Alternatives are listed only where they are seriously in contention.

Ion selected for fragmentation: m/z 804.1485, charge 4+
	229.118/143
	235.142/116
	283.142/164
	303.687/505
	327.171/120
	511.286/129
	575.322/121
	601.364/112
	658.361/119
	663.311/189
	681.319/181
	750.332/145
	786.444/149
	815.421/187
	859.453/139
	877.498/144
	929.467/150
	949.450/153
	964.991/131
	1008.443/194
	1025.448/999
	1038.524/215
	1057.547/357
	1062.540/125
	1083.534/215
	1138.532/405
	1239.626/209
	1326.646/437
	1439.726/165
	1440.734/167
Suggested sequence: DLHDTVSQELFASSMILSGVSHNLDQLEK
Confidence in the match: 90%
Mods: none; Elemental formula: C138H221N37O49S; Intensity explained: 62%; Bonds covered: 11 of 28; Species: Streptococcus mutans; Order not fixed by the main ion series: D1-L2, H3-V6, S7-E9, S13-I16, G19-V20, S21-H22, N23-K29
Fragment ions:
y7: 859.453
y9: 1083.534
y11: 1239.626
y12: 1326.646
y13: 1439.726
y17^2: 929.467
y18^2: 964.991
y19^2: 1038.524
b2: 229.118
b6: 681.319
b9: 1025.448
b10: 1138.532
b6-H2O: 663.311
b7-H2O: 750.332
b9-NH3: 1008.443
y13 13C: 1440.734

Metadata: Derived from Streptococcus mutans serotype C. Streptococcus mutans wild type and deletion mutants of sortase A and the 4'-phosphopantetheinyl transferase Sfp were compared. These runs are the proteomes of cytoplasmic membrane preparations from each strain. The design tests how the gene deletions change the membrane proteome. Experimental condition: material: cytoplasmic membrane; medium: Terleckyj defined medium; genotype: wild type. The digesting enzyme was trypsin. Instrument for these spectra: Q Exactive HF.